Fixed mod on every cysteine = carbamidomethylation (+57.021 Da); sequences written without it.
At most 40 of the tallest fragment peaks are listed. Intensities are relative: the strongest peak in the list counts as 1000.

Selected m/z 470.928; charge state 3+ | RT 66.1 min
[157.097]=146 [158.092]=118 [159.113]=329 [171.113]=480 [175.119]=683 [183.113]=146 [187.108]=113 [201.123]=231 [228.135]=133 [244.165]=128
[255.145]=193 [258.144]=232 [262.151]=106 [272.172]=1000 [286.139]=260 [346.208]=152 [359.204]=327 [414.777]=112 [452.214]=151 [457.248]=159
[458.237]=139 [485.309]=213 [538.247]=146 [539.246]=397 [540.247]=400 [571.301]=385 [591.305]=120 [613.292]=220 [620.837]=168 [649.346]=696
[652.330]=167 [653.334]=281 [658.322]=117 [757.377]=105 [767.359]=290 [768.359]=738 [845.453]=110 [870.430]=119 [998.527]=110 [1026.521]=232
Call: LGVIDRVAEGEPR
Estimated confidence: 0.99
Lower-ranked matches: none close
PTMs: none
Formula: C60H103N19O20
Explained intensity: 41%
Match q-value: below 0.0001
From protein: Enoyl-CoA hydratase/isomerase/3-hydroxyacyl-CoA dehydrogenase (SPO0772, Q5LVD0)
Taxon: Ruegeria pomeroyi
Order not fixed by the main ion series: I4-D5, V7-E9, G10-E11
Ion assignments: 157.097 internal GV | 158.092 y1-17 | 171.113 b2 | 175.119 y1 | 255.145 y2-17 | 272.172 y2 | 457.248 y8^2 | 458.237 y4 | 571.301 y10^2 | 620.837 y11^2 | 649.346 y12^2 | 757.377 y7

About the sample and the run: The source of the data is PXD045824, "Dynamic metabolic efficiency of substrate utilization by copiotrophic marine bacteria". Organisms in this study: Alteromonas macleodii and Ruegeria pomeroyi DSS-3. Recorded for this sample: strain: DSS-3; material: cells; medium: glucose + acetate. Proteolytic enzyme: trypsin. Mass spectrometer used: Orbitrap Fusion.